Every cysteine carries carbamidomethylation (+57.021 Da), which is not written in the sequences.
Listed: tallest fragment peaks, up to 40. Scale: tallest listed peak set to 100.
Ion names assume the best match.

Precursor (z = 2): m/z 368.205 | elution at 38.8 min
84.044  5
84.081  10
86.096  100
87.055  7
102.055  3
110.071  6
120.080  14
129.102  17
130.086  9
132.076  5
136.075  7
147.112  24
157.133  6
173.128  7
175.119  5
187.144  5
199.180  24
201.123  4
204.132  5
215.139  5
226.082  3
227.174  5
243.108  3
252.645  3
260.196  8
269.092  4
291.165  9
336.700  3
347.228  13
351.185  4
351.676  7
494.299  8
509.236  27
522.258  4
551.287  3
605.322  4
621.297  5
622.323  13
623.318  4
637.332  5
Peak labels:
ion	m/z
y1	147.112
y2	204.132
y3	291.165
y5	509.236
y6	622.323
b2	227.174
y1-H2O	129.102
y1-NH3	130.086
a2	199.180
LS-CO internal	173.128
LS internal	201.123
Imm-K-NH3	84.081
Imm-L/I	86.096
Assignment: LLSMSGK
Est. probability: 99%
PTMs: none
Elemental formula: C31H58N8O10S
Calculated mass: 734.3997 Da
Observed mass: 734.395 Da
Order taken from the database: S3-M4

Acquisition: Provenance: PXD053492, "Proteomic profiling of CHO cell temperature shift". Sample: Cricetulus griseus. Conditions of this sample: strain: CHO-K1 (monoclonal antibody producing); material: cells; medium: SFM-II; treatment: temperature shift to 31 °C. Digestion: trypsin. Acquisition: HCD on Orbitrap Eclipse.